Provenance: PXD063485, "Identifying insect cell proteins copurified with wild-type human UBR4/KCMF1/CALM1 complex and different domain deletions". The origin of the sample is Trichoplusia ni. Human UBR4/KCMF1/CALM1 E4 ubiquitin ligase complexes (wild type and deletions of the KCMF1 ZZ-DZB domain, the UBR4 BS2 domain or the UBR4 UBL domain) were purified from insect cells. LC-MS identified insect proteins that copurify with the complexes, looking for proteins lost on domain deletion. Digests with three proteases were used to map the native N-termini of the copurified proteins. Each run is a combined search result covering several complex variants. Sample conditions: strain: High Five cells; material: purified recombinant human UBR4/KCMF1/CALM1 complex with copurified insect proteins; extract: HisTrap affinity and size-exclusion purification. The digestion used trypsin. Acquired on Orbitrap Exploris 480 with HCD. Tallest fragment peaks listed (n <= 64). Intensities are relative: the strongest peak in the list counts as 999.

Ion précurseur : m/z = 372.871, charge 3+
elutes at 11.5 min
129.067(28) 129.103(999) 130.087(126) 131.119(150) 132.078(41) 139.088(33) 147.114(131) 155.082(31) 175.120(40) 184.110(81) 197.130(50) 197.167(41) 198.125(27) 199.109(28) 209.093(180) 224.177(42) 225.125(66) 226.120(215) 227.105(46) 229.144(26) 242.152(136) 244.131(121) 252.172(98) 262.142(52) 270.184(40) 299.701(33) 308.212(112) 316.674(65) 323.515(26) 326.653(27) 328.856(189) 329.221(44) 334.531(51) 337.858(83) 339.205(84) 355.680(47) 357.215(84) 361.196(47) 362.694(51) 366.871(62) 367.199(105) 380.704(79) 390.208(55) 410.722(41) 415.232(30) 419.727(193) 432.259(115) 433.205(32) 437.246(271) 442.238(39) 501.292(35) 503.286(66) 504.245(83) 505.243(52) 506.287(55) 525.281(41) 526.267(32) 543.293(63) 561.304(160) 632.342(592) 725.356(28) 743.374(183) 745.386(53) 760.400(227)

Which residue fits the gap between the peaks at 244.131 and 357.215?
With a residue mass of 113.084, leucine or isoleucine (L/I) matches the gap of 113.084.

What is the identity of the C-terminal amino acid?
Lysine [K].

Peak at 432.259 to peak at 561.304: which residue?
It works out to 129.045, which fits glutamate (E) (residue mass 129.043).

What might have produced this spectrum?
DKLQAEREK
Confidence: 99%
Runners-up: -

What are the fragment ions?
y(1)-H2O 129.103; y(1)-NH3 130.087; y(1) 147.114; b(2)-H2O 226.120; b(2)-NH3 227.105; internal-LQ 242.152; b(2) 244.131; y(5)++ 316.674; a(3) 329.221; y(8)+++ 334.531; b(3)-H2O 339.205; b(3) 357.215; parent-H2O+++ 366.871; parent-NH3+++ 367.199; y(6)++ 380.704; y(3)-NH3 415.232; y(3) 432.259; y(7)++ 437.246; y(8)++ 501.292; y(4)-H2O 543.293; y(4) 561.304; y(5) 632.342; y(6)-NH3 743.374; y(6) 760.400